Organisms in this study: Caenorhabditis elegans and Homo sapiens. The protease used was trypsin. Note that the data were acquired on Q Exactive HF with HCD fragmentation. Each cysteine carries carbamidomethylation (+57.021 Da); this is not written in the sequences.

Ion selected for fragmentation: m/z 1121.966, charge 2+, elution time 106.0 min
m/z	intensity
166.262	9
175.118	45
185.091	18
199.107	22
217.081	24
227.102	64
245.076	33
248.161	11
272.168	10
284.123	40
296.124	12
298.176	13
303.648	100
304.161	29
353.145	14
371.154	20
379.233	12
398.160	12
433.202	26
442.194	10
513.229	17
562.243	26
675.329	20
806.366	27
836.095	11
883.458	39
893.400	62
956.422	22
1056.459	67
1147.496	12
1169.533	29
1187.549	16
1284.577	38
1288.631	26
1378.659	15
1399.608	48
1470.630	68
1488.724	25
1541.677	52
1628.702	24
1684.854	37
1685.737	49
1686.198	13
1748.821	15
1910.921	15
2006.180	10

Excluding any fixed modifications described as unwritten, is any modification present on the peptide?
None.

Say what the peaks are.
y1 +R (175.12), y2 +E (304.16), y3 +E (433.20), y4 +E (562.24), y5 +L (675.33), y6 +M (806.37), y7 +S (893.40), y8 +Y (1056.46), y9 +L (1169.53), y10 +D (1284.58), y11 +D (1399.61), y12 +A (1470.63), y13 +A (1541.68), y14 +S (1628.70), y15 +G (1685.74), y17 2+ +PE (956.42), b2 +DE (245.08), a2 (217.08), SP internal (185.09), PE-CO internal (199.11), PE internal (227.10), PEG internal (284.12), SPEG internal (371.15), PEGSA internal (442.19), PEGSAA internal (513.23)

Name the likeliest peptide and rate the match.
DESPEGSAADDLYSMLEEER
P(correct): 99%

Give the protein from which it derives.
Large ribosomal subunit protein uL23m (MRPL23, Q16540, Homo sapiens), residues 115 to 134.

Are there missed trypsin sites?
Missed sites: 0.

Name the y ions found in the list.
y1, y2, y3, y4, y5, y6, y7, y8, y9, y10, y11, y12, y13, y14, y15 and y17.